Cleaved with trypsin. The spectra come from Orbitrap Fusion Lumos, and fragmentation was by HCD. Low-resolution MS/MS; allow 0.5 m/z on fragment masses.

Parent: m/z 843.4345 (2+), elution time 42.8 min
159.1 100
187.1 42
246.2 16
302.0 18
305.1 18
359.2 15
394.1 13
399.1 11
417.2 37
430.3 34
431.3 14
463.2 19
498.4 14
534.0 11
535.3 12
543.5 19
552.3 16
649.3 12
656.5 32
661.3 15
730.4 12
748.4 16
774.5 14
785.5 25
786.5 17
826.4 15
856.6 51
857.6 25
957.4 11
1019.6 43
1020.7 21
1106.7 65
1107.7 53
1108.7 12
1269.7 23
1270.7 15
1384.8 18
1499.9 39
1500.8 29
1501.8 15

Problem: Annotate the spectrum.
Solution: y2 at 246.2, y3 at 359.2, y4 at 430.3, y5 at 543.5, y6 at 656.5, y7 at 785.5, y8 at 856.6, y9 at 1019.6, y10 at 1106.7, y11 at 1269.7, y12 at 1384.8, y13 at 1499.9, b2 at 187.1, b3 at 302.0, b4 at 417.2, b4-18 at 399.1, b6-18 at 649.3, a2 at 159.1, a5 at 552.3, y8 isotope at 857.6, y9 isotope at 1020.7, y10 isotope at 1107.7, y11 isotope at 1270.7, y13 isotope at 1500.8

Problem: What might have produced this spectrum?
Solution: {"SVDDYSYAELLALVK": "99%"}

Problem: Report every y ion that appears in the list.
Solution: y2, y3, y4, y5, y6, y7, y8, y9, y10, y11, y12 and y13.